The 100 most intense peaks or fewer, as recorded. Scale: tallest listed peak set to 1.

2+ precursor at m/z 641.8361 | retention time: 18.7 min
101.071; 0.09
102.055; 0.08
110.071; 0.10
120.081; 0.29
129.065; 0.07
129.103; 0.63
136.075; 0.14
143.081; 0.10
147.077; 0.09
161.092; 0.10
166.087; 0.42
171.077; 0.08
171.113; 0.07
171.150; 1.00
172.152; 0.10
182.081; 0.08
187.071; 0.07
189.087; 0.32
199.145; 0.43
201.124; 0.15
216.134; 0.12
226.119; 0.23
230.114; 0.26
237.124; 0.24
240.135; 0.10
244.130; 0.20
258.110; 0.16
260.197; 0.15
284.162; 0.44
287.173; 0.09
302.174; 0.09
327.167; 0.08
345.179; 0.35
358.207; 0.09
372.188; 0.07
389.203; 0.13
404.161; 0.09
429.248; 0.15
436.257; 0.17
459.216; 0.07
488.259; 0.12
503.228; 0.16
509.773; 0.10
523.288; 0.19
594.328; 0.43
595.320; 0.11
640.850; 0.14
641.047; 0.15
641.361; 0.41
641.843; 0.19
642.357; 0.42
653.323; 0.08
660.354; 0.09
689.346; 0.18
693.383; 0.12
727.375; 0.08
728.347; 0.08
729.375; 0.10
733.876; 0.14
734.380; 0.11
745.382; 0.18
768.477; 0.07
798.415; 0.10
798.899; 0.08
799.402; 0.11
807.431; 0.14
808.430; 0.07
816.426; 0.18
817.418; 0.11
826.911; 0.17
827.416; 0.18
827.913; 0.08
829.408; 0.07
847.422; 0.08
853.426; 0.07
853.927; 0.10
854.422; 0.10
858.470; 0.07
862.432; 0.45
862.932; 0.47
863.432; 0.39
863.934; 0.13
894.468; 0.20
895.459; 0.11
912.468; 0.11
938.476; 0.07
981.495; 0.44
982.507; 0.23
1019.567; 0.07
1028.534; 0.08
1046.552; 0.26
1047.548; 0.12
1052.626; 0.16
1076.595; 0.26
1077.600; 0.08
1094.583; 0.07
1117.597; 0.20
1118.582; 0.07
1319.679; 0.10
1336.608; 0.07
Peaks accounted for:
y1 166.087
y2 237.124
y4 436.257
y5 523.288
y6 594.328
y7 693.383
y8 807.431
y9 894.468
y10 981.495
y11 1094.583
b2 189.087
b3 302.174
b4 389.203
b7 689.346
b9 847.422
b10^2+ 488.259
b11 1046.552
b12 1117.597
b2-H2O 171.077
b3-H2O 284.162
b9-H2O 829.408
b11-H2O 1028.534
a2 161.092
int. ASK 287.173
int. ASKA 358.207
int. SNVA 372.188
imm. F 120.081
y8 13C 808.430
y10 13C 982.507
b11 13C 1047.548
Peptide candidates:
#1 STISSNVASKAAF 99%
PTMs: none; Molecular formula: C55H91N15O20; Theoretical neutral mass: 1281.6565 Da; Mass error: +0.9 ppm; Explained intensity: 32%; Backbone bonds with an ion: 11 of 12; Protein: Keratin, type II cytoskeletal 2 epidermal (KRT2, P35908); Species: Homo sapiens

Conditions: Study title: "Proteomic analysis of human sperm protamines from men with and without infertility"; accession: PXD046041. Sample species: Homo sapiens. Protease: chymotrypsin. Analysis was carried out on Orbitrap Fusion Lumos.